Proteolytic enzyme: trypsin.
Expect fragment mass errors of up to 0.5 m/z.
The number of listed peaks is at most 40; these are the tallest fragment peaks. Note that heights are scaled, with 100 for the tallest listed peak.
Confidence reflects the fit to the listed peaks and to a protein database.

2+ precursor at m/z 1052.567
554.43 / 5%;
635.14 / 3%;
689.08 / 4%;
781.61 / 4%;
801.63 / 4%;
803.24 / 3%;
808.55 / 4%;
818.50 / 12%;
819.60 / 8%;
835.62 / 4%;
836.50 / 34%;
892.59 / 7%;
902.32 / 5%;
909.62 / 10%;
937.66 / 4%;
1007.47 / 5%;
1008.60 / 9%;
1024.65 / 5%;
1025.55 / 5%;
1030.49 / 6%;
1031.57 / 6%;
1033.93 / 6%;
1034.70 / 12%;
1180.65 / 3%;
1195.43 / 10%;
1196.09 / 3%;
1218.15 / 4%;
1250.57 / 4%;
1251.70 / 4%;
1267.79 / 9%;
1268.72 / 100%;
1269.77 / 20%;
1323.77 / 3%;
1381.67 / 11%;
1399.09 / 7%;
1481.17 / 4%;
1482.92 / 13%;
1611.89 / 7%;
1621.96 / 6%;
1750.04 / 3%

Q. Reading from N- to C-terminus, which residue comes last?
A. The residue is lysine (K).

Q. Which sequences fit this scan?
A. K(+8.01)NEIETLPFDQNLAQLSK(+8.01)
How sure: 0.99
Other candidates: nothing close

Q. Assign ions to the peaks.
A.
- 554.43: y5
- 635.14: y11++
- 781.61: y7
- 808.55: a7
- 818.50: b7-H2O
- 836.50: b7
- 892.59: y8-NH3
- 909.62: y8
- 1024.65: y9
- 1251.70: y11-NH3
- 1268.72: y11
- 1269.77: y11 M+1
- 1323.77: b11
- 1381.67: y12
- 1482.92: y13
- 1611.89: y14
- 1621.96: b14
- 1750.04: b15

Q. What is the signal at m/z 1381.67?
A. m/z 1381.67 corresponds to y12, i.e. the last 12 residues (LPFDQNLAQLSK), charge 1+.